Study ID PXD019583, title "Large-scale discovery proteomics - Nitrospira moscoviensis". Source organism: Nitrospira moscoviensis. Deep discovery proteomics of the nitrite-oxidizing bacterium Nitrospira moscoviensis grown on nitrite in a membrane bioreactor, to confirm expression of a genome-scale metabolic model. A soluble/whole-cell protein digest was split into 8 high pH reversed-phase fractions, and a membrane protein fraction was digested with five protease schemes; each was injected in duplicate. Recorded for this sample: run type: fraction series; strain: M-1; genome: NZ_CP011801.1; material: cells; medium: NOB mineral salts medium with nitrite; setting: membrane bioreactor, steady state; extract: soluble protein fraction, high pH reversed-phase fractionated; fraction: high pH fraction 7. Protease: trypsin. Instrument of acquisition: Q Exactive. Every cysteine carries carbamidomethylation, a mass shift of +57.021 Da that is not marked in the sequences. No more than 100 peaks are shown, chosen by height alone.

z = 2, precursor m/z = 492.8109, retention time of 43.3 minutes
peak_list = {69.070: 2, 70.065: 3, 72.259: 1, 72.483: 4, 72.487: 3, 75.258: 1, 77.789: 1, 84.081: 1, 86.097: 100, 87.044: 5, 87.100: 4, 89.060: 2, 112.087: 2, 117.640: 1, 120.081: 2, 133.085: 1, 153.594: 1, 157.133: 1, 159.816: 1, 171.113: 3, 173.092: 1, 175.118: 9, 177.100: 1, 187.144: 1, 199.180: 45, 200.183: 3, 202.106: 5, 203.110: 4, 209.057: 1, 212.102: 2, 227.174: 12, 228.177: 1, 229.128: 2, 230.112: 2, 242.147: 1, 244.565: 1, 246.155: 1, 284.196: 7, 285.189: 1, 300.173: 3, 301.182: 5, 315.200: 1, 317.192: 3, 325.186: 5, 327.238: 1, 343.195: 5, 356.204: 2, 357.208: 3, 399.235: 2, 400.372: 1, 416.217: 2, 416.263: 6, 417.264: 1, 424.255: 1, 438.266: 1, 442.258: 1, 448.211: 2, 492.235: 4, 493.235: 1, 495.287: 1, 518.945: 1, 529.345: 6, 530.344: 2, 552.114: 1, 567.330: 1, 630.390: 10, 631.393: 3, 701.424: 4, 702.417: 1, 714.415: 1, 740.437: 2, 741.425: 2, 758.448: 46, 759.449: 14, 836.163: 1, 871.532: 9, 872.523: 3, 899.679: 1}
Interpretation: ILGATIVAAR
Confidence in the match: very strong, 99%
Modifications: none
Chemical formula: C44H81N13O12
Monoisotopic mass: 983.6128 Da
Matched intensity: 78%
Organism: Nitrospira moscoviensis
Observed mass: 983.607 Da
Order not shown by the fragments: none
What each peak is: y1 = 175.118 | y2 = 246.155 | y3 = 317.192 | y4 = 416.263 | y5 = 529.345 | y6 = 630.390 | y7 = 701.424 | y8 = 758.448 | y9 = 871.532 | b2 = 227.174 | b3 = 284.196 | y2-17 = 229.128 | y4-17 = 399.235 | y8-18 = 740.437 | y8-17 = 741.425 | b5-18 = 438.266 | a2 = 199.180 | LG internal = 171.113 | AT internal = 173.092 | GAT-18 internal = 212.102 | GAT internal = 230.112 | LGA internal = 242.147 | LGAT internal = 343.195 | Imm-L/I = 86.097 | Imm-R-17 = 112.087 | Imm-L/I+i = 87.100 | a2+i = 200.183 | b2+i = 228.177 | y4+i = 417.264 | y5+i = 530.344 | y6+i = 631.393 | y8+i = 759.449